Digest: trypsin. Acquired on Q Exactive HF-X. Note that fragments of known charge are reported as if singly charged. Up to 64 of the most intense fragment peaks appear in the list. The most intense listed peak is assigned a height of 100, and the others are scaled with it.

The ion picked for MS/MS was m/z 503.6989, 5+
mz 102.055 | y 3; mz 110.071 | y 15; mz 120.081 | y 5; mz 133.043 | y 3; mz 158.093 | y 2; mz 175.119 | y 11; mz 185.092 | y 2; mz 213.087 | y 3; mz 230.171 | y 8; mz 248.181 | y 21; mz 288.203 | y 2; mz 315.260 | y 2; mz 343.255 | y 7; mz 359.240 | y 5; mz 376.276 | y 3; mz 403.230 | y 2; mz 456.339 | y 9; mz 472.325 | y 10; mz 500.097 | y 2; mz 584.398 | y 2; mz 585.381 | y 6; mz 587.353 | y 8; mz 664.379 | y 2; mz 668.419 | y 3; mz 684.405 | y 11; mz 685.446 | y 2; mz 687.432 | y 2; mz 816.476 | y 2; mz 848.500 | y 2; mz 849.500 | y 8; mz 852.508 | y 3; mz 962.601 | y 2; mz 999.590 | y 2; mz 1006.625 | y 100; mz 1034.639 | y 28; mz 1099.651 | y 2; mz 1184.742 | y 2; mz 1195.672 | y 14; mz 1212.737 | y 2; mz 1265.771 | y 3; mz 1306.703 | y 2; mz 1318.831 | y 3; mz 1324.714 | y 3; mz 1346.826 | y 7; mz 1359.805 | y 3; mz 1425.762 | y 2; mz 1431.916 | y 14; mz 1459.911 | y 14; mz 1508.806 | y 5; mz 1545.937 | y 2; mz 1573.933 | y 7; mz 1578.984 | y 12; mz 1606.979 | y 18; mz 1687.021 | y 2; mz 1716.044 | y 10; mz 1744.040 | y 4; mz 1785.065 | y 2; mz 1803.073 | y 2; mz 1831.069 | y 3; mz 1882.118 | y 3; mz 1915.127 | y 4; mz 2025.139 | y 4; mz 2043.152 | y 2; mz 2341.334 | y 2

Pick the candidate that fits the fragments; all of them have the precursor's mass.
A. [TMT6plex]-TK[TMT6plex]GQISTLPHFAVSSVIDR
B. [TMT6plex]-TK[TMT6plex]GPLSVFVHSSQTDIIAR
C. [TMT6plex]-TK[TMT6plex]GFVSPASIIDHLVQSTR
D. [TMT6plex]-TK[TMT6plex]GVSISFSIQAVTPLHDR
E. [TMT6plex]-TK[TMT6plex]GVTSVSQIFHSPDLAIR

E, namely [TMT6plex]-TK[TMT6plex]GVTSVSQIFHSPDLAIR.

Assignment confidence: probable, 90%
Interpreted peaks: imm. H (110.071); imm. F (120.081); y1-NH3 (158.093); y1 (175.119); cleaved tag (230.171); y2 (288.203); y3 (359.240); y4 (472.325); prec-H2O^5 (500.097); y5 (587.353); y6 (684.405); b9 (1346.826); b10 (1459.911); b11 (1606.979); a12 (1716.044); b12 (1744.040); a13 (1803.073); b13 (1831.069); b15-H2O (2025.139); b15 (2043.152)